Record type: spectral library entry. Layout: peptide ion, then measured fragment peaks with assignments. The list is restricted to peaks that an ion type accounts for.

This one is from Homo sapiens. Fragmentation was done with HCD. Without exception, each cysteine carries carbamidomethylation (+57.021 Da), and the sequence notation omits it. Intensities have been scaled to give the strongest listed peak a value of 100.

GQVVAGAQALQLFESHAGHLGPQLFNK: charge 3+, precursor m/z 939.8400
110.072;18 (immonium H)
120.082;19 (immonium F)
129.103;10 (y1-H2O)
147.113;9 (y1)
169.061;26 (b2-NH3)
186.088;100 (b2)
200.103;7 (internal AGA)
257.125;10 (internal GAQ)
285.156;65 (b3)
384.225;16 (b4)
408.224;10 (y3)
746.416;7 (y6)
803.444;17 (y7)
916.517;7 (y8)
1018.543;17 (y18++)
1054.049;9 (y19++)
1109.571;17 (y20-NH3++)
1118.087;7 (y20++)
1182.114;43 (y22++)
1217.637;41 (y23++)
1218.138;72 (y23++ iso1)
1267.162;18 (y24++)
1267.670;32 (y24++ iso1)
1405.745;9 (y13)
Reliability: 90%

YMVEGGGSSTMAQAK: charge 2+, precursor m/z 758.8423
129.103;3 (y1-H2O)
136.076;23 (immonium Y)
147.113;3 (y1)
201.124;17 (y2-NH3)
218.150;4 (y2)
229.118;23 (internal VE)
267.117;100 (a2)
286.140;5 (internal VEG)
295.112;98 (b2)
328.199;4 (y3-H2O)
329.182;3 (y3-NH3)
346.209;5 (y3)
360.160;4 (internal MVE)
394.181;19 (b3)
417.246;19 (y4)
523.222;4 (b4)
548.287;9 (y5)
649.336;11 (y6)
736.369;9 (y7)
823.410;6 (y8)
880.430;19 (y9)
937.440;22 (y10)
994.465;84 (y11)
1105.506;11 (y12-H2O)
1106.487;5 (y12-NH3)
1123.509;55 (y12)
1222.578;39 (y13)
Reliability: 99%

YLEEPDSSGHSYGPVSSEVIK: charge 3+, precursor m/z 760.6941
102.055;13 (immonium E)
129.102;12 (y1-H2O)
130.086;11 (y1-NH3)
136.076;100 (immonium Y)
147.113;16 (y1)
213.086;10 (internal PD)
231.097;12 (internal EE-CO)
241.082;14 (internal EE-H2O)
243.134;7 (internal LE)
249.159;94 (a2)
259.093;12 (internal EE)
260.197;12 (y2)
277.154;42 (b2)
406.197;12 (b3)
535.241;8 (b4)
662.368;9 (y6)
767.384;10 (y15++)
864.411;7 (y17-H2O++)
873.420;66 (y17++)
915.518;12 (y9)
929.440;15 (y18-NH3++)
993.457;10 (y19-H2O++)
993.959;14 (y19-NH3++)
1002.469;22 (y19++)
1165.620;10 (y11)
Reliability: 99%